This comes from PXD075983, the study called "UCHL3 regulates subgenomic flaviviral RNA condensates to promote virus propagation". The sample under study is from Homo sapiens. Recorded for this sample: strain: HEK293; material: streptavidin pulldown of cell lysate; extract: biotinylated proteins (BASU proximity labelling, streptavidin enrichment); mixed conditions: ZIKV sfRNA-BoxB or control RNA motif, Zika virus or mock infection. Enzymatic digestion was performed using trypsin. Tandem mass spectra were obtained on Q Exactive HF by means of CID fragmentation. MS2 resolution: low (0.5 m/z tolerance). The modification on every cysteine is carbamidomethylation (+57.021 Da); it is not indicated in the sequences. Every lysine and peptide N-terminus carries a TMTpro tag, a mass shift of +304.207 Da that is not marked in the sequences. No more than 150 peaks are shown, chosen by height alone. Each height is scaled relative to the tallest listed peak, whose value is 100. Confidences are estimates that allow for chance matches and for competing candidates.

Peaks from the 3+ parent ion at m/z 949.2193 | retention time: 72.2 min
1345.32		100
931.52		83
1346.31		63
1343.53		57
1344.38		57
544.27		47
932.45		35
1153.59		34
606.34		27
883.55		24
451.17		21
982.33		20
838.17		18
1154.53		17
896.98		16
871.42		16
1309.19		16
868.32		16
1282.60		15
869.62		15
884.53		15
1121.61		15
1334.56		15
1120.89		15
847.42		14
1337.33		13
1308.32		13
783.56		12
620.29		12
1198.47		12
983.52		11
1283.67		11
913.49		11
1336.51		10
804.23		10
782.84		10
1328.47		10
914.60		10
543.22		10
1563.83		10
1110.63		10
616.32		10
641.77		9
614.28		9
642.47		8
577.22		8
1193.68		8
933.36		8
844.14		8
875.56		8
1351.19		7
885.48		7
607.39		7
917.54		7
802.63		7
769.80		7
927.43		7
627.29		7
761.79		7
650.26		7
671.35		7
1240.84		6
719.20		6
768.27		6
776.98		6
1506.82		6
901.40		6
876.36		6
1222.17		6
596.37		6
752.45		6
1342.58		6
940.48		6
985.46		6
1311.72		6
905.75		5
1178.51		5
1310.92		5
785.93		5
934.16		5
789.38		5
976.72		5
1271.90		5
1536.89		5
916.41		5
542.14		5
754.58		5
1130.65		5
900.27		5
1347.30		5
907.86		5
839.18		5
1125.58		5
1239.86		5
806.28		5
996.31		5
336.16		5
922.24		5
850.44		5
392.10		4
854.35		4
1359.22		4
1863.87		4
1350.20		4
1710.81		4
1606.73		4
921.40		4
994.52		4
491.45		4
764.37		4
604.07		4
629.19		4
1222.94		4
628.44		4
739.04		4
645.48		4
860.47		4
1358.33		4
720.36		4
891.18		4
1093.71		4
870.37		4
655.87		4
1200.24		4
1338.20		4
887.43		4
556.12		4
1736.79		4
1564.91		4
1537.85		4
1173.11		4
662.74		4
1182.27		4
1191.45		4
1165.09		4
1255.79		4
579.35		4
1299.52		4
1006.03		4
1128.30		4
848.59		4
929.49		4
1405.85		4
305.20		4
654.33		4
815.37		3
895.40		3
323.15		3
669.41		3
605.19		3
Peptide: GEDKDEGPVAEQVKK [secure]
PTMs: only the fixed ones
Molecular formula: C100[13C]28H213N23[15N]8O39
Calculated mass: 2844.6339 Da
Mass error: +0.8 ppm
Share of listed intensity explained: 24%
Species: Homo sapiens
Residues the ladder does not order: G1-D3, K4-D5, P8-A10
Ions assigned:
ion	m/z
b_5	1153.59
b_3	606.34
y_2	883.55
y_1	451.17
b_13^2 or y_3	982.33
y_10-H2O^2	838.17
b_5 M+1	1154.53
b_11^2	868.32
b_6	1282.60
y_2 M+1	884.53
y_12^2	1120.89
y_10^2	847.42
y_5^2	620.29
b_14^2	1198.47
b_6 M+1	1283.67
b_10^2	804.23
y_9^2	782.84
y_9	1563.83
y_4	1110.63
b_6^2	641.77
b_5^2	577.22
b_3 M+1	607.39
y_8	1506.82
y_5	1239.86
b_12	1863.87
b_10	1606.73
y_9 M+1	1564.91